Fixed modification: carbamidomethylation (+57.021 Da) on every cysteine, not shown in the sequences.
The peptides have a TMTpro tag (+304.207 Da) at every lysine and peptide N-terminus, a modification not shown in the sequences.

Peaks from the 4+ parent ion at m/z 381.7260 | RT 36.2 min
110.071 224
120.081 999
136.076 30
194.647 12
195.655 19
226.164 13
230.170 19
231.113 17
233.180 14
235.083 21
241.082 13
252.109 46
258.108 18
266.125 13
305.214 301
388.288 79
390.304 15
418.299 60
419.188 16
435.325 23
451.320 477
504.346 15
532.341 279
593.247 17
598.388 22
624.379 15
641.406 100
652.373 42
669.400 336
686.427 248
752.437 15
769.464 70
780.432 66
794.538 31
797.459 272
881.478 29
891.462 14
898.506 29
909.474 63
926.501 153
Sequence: LNHQEFK
Confidence in the match: 99%
Alternatives: none close
Mods: only the fixed ones | Elemental formula: C57[13C]14H112N14[15N]4O18 | Calculated monoisotopic mass: 1522.8753 Da | Precursor error: -0.3 ppm | Bonds covered: 6 of 6 | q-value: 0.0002
Peak identities:
ion	m/z
imm(H)	110.071
imm(F)	120.081
y1^2	226.164
int(NH)	252.109
int(QE)	258.108
int(HQ)	266.125
intact tag	305.214
a1	390.304
b1	418.299
y1	451.320
a2	504.346
b2	532.341
y2	598.388
a3	641.406
b3-17	652.373
b3	669.400
a4	769.464
b4-17	780.432
b4	797.459
a5	898.506
b5-17	909.474
b5	926.501

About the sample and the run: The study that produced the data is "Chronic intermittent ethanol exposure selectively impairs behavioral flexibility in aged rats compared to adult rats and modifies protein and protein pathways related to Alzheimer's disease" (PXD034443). The sample is from Rattus norvegicus. Conditions of this sample: material: hippocampus; time: aged (70 weeks old at start); tmt mix: ethanol gavage and water gavage rats; fraction: 6. Digestion enzyme: trypsin. Spectrometer: Q Exactive HF.